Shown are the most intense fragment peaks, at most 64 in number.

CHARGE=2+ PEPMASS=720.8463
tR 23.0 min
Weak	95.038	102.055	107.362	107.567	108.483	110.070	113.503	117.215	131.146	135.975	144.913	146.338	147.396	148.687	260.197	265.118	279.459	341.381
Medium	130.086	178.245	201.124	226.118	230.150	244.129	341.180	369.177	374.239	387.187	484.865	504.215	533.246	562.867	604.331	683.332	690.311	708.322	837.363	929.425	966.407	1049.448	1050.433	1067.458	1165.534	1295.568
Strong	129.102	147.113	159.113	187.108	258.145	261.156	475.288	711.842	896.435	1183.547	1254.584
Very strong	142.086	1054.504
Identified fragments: {"147.113": "y1", "261.156": "y2", "374.239": "y3", "475.288": "y4", "604.331": "y5", "896.435": "y7", "1054.504": "y9", "1183.547": "y10", "1254.584": "y11", "258.145": "b2", "387.187": "b3", "708.322": "b6", "837.363": "b7", "966.407": "b8", "1067.458": "b9", "129.102": "y1-H2O", "130.086": "y1-NH3", "244.129": "y2-NH3", "1165.534": "y10-H2O", "369.177": "b3-H2O", "690.311": "b6-H2O", "1049.448": "b9-H2O", "1050.433": "b9-NH3", "159.113": "a1", "230.150": "a2", "711.842": "precursor-H2O^2", "265.118": "int TY", "102.055": "E immonium"}
Top candidate: K[+58.0055]AEGTYEETLNK (0.75)

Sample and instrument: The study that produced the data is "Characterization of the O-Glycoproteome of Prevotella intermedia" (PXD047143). Material from Prevotella intermedia ATCC 25611 = DSM 20706 was analysed. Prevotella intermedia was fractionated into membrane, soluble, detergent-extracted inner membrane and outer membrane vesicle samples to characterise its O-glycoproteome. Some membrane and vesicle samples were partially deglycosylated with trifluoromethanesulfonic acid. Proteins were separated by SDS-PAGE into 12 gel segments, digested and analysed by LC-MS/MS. Experimental condition: strain: ATCC 25611. For digestion, trypsin was used. Spectra were acquired on Orbitrap Fusion Lumos.